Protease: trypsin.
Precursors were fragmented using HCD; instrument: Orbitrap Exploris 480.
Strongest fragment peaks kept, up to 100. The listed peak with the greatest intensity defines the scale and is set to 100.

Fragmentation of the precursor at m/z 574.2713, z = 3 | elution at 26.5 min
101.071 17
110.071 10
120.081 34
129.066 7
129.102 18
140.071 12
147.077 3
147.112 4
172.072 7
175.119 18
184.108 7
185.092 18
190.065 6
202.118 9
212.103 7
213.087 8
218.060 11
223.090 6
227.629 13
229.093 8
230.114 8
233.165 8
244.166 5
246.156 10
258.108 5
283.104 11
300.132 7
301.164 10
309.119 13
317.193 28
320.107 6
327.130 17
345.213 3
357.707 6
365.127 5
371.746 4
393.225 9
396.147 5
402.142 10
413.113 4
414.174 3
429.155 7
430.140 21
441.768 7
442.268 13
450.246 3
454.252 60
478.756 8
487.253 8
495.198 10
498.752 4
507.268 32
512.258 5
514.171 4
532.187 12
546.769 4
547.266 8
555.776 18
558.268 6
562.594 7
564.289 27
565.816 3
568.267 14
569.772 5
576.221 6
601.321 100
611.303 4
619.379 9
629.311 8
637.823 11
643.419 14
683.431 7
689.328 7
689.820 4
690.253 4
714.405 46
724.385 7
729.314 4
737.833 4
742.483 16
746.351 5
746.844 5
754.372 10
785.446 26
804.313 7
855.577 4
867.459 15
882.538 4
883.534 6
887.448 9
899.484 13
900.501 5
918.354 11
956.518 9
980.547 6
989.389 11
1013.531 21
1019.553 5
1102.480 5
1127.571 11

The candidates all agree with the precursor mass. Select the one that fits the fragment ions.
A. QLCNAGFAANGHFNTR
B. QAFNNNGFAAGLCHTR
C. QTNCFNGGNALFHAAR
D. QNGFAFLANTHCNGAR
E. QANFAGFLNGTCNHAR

Answer: C
A count of matched b and y ions gives 1 for A, 2 for B, 22 for C, 3 for D and 2 for E.

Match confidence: 99%
Assigned peaks: 175.119 (y1), 246.156 (y2), 317.193 (y3), 454.252 (y4), 227.629 (y4++), 601.321 (y5), 301.164 (y5++), 714.405 (y6), 357.707 (y6++), 785.446 (y7), 393.225 (y7++), 899.484 (y8), 450.246 (y8++), 478.756 (y9++), 1013.531 (y10), 507.268 (y10++), 1127.571 (y11), 564.289 (y11++), 637.823 (y12++), 689.328 (y13++), 746.351 (y14++), 230.114 (b2), 498.752 (y10-NH3++), 555.776 (y11-NH3++), 629.311 (y12-NH3++), 737.833 (y14-NH3++), 212.103 (b2-H2O), 213.087 (b2-NH3), 327.130 (b3-NH3), 429.155 (b4-H2O), 430.140 (b4-NH3), 576.221 (b5-H2O), 804.313 (b8-H2O), 918.354 (b9-H2O), 989.389 (b10-H2O), 1102.480 (b11-H2O), 101.071 (a1), 202.118 (a2), 568.267 (parent-H2O+++), 172.072 (internal NG), 190.065 (internal NC-CO), 218.060 (internal NC), 229.093 (internal NGG), 300.132 (internal GGNA), 365.127 (internal NCF), 110.071 (immonium H), 120.081 (immonium F)